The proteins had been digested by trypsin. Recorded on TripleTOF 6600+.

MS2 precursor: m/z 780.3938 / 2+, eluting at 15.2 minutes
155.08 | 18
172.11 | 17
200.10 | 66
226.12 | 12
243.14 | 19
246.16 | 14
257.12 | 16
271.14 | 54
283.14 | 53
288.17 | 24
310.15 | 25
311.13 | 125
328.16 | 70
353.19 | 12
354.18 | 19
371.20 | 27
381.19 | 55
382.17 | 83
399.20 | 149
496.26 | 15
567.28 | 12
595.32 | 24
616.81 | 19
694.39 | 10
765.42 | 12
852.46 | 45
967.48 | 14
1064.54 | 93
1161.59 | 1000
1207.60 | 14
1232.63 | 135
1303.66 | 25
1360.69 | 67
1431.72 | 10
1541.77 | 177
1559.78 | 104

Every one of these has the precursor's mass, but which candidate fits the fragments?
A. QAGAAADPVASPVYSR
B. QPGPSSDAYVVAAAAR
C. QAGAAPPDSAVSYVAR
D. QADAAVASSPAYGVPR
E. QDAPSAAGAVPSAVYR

Choose C, QAGAAPPDSAVSYVAR. In terms of matched b and y ions, the counts are 10 for A, 4 for B, 17 for C, 3 for D and 2 for E.

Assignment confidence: 0.99
Assigned peaks:
mz,ion
172.11,a2
200.10,b2
246.16,y2
257.12,b3
271.14,int(AGAA)
310.15,b4-H2O
311.13,b4-NH3
328.16,b4
371.20,a5
381.19,b5-H2O
382.17,b5-NH3
399.20,b5
595.32,y5
616.81,y12++
694.39,y6
765.42,y7
852.46,y8
967.48,y9
1064.54,y10
1161.59,y11
1232.63,y12
1303.66,y13
1360.69,y14
1431.72,y15
1559.78,prec